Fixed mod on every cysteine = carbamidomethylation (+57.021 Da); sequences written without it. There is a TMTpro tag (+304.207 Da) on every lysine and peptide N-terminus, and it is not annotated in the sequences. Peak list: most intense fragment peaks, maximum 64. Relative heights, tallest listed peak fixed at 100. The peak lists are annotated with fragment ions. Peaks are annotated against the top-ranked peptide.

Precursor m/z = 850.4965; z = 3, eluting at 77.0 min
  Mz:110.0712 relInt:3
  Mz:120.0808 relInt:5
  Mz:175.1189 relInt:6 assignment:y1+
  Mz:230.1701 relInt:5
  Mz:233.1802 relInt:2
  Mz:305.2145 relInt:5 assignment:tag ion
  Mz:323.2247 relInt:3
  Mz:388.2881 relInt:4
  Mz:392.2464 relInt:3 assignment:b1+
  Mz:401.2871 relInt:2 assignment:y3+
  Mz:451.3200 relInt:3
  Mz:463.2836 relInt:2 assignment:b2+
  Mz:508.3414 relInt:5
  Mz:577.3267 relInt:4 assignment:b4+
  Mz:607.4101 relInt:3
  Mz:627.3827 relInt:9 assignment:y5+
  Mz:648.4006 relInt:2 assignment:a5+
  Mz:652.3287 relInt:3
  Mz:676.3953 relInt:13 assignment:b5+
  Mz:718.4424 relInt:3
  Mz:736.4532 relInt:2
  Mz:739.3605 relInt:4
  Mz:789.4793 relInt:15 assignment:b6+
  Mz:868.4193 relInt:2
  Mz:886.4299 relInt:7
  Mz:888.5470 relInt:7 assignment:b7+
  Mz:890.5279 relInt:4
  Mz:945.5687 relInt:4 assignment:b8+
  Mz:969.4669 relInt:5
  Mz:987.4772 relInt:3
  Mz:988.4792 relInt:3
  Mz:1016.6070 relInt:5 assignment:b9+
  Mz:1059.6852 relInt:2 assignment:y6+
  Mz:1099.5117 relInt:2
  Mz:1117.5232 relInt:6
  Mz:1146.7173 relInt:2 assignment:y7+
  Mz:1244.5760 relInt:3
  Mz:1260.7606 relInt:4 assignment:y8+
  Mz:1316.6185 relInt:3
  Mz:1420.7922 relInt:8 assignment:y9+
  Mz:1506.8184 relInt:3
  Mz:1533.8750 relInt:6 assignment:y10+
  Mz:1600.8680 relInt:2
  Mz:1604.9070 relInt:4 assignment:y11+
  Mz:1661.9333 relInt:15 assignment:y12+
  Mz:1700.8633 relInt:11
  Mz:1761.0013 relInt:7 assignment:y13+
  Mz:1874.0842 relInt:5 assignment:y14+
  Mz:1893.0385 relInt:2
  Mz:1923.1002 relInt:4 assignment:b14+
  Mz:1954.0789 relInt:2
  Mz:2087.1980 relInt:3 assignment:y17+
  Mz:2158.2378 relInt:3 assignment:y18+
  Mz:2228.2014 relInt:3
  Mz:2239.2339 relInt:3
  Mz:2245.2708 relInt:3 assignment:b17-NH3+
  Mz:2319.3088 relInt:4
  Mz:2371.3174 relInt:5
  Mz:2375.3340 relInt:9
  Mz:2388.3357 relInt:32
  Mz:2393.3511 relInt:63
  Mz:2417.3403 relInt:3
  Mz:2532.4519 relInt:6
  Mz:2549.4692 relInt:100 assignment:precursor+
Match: SAGGVLVGALCNSKPELLR (very strong)
PTMs: only the fixed ones
Chemical formula: C99[13C]14H195N27[15N]4O32S
Theoretical neutral mass: 2548.4656 Da
Precursor mass error: +0.8 ppm
Backbone bonds with an ion: 15 of 18
Specificity: one end was not made by the enzyme
Order taken from the database: P15-E16

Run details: Material from Rattus norvegicus was analysed. Experimental condition: material: hippocampus; time: young adult (8 weeks old at start); tmt mix: ethanol gavage and water gavage rats; fraction: 17. The sample was digested using trypsin. Run on Q Exactive HF.